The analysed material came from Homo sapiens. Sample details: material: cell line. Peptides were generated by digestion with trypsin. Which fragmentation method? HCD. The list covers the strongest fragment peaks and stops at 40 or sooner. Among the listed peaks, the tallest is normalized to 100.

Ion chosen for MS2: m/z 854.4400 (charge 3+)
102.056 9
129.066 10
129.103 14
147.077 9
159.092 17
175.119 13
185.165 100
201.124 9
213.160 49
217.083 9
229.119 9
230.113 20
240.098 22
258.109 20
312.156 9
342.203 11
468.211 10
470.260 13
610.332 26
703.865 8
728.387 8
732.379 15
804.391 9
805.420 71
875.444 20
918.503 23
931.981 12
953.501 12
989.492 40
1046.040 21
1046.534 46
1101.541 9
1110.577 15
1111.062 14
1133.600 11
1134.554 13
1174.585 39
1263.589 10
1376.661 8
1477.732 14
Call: LVEQLDIEETEQSKLPQYLER picked at isotope +1 (prob. 90%)
Modified residues: none
Molecular formula: C112H182N28O40
Theoretical neutral mass: 2559.3068 Da
Share of listed intensity explained: 70%
Protein's organism: Homo sapiens
Neutral mass: 2560.298 Da (M+1 peak)
Peaks accounted for: [(175.119, "y1 +R"), (805.420, "y6"), (918.503, "y7 +L"), (875.444, "y14^2+"), (931.981, "y15^2+ +I"), (989.492, "y16^2+ +D"), (1046.040, "y17^2+ +L"), (1174.585, "y19^2+ +EQ"), (213.160, "b2 +LV"), (342.203, "b3 +E"), (470.260, "b4 +Q"), (1101.541, "y18-NH3^2+"), (185.165, "a2"), (201.124, "int VE-CO"), (229.119, "int VE"), (230.113, "int EQ-CO"), (240.098, "int EQ-H2O"), (258.109, "int EQ"), (102.056, "E immonium"), (1046.534, "y17^2+ M+1")]